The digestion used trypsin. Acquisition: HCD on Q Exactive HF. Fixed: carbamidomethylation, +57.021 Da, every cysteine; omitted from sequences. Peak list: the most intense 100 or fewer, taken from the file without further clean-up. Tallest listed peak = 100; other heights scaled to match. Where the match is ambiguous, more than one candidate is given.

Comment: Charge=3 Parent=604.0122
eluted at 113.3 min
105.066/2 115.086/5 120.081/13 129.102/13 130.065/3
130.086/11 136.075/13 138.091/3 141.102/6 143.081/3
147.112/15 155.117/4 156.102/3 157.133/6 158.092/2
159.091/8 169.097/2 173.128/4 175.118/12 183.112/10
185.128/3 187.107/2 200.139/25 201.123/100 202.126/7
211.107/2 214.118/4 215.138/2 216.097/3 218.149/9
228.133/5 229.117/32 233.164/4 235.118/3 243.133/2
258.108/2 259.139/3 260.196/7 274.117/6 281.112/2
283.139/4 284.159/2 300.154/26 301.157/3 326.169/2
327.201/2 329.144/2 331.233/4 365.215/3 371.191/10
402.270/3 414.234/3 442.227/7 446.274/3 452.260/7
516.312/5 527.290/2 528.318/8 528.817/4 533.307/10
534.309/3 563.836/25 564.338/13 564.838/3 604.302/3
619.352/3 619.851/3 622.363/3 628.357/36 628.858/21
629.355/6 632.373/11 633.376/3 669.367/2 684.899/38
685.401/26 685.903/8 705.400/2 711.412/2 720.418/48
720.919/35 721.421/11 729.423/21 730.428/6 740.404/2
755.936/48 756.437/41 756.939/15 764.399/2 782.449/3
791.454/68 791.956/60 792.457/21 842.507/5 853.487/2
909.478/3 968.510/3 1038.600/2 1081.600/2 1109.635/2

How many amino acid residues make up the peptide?
18 residues in total.

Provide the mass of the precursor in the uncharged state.
The value is 1809.015 Da, the product of (m/z − 1.00728) and 3.

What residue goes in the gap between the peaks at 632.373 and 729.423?
A gap of 97.050 fits proline (P), residue mass 97.053.

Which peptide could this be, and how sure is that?
DLAAAIEAGRIPGSVITR
Match probability: 99%
Close rivals: none in contention

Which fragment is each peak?
| m/z | ion |
|---|---|
| 175.118 | y(1) |
| 632.373 | y(6) |
| 729.423 | y(7) |
| 365.215 | y(7)^2+ |
| 842.507 | y(8) |
| 528.318 | y(10)^2+ |
| 563.836 | y(11)^2+ |
| 628.357 | y(12)^2+ |
| 684.899 | y(13)^2+ |
| 720.418 | y(14)^2+ |
| 755.936 | y(15)^2+ |
| 791.454 | y(16)^2+ |
| 229.117 | b(2) |
| 300.154 | b(3) |
| 371.191 | b(4) |
| 442.227 | b(5) |
| 968.510 | b(10) |
| 1081.600 | b(11) |
| 158.092 | y(1)-17 |
| 259.139 | y(2)-17 |
| 711.412 | y(7)-18 |
| 1038.600 | y(10)-17 |
| 1109.635 | y(11)-17 |
| 619.352 | y(12)-18^2+ |
| 782.449 | y(16)-18^2+ |
| 211.107 | b(2)-18 |
| 201.123 | a(2) |
| 414.234 | a(5) |
| 115.086 | AA-28 internal |
| 143.081 | AA internal |
| 157.133 | LA-28 internal |
| 169.097 | SV-18 internal |
| 185.128 | LA internal |
| 187.107 | SV internal |
| 214.118 | AAA internal |
| 215.138 | IT internal |
| 243.133 | IE internal |
| 258.108 | EAG internal |
| 327.201 | LAAA internal |
| 202.126 | a(2) M+1 |
| 301.157 | b(3) M+1 |
| 528.817 | y(10)^2+ M+1 |
| 564.338 | y(11)^2+ M+1 |
| 564.838 | y(11)^2+ M+2 |
| 619.851 | y(12)-18^2+ M+1 |
| 628.858 | y(12)^2+ M+1 |
| 629.355 | y(12)^2+ M+2 |
| 633.376 | y(6) M+1 |
| 685.401 | y(13)^2+ M+1 |
| 685.903 | y(13)^2+ M+2 |
| 720.919 | y(14)^2+ M+1 |
| 721.421 | y(14)^2+ M+2 |
| 730.428 | y(7) M+1 |
| 756.437 | y(15)^2+ M+1 |
| 756.939 | y(15)^2+ M+2 |
| 791.956 | y(16)^2+ M+1 |
| 792.457 | y(16)^2+ M+2 |

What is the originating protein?
Protein RETICULATA-RELATED 4, chloroplastic (RER4, Q94CJ5, Arabidopsis thaliana), residues 122 to 139 (shared; other genes: 1).

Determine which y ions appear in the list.
y1, y6, y7, y8, y10, y11, y12, y13, y14, y15 and y16.

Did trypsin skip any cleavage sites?
Number missed: 1, directly after R10.